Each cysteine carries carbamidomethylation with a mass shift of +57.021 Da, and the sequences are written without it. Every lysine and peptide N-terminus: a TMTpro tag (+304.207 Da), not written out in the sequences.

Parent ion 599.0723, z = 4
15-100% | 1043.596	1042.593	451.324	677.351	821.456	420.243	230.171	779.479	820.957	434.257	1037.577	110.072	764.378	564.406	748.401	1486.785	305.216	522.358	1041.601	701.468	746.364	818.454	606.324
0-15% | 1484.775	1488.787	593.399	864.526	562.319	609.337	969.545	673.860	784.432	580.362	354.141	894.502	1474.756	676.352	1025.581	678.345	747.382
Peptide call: EQDSLGLESHEYHIK
How sure: high
Mods: only the fixed ones; Chemical formula: C93[13C]14H167N23[15N]4O34; Explained intensity: 35%; Cleavages seen: 10 of 14; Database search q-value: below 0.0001; Protein match: Plexin-D1 (Plxnd1, Q3UH93); Residues: 1202-1216; Protein's organism: Mus musculus
Fragment annotation: {"451.324": "y1", "564.406": "y2", "701.468": "y3", "864.526": "y4", "609.337": "y7^2", "673.860": "y8^2", "434.257": "b1", "562.319": "b2", "677.351": "b3", "764.378": "b4", "746.364": "b4-H2O", "354.141": "internal ESH", "110.072": "imm H", "305.216": "tag ion"}

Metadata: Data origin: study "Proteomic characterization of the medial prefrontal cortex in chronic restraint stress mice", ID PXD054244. The sample is from Mus musculus. Conditions of this sample: material: medial prefrontal cortex. The peptides result from digestion with trypsin. The spectra were recorded on Orbitrap Fusion Lumos.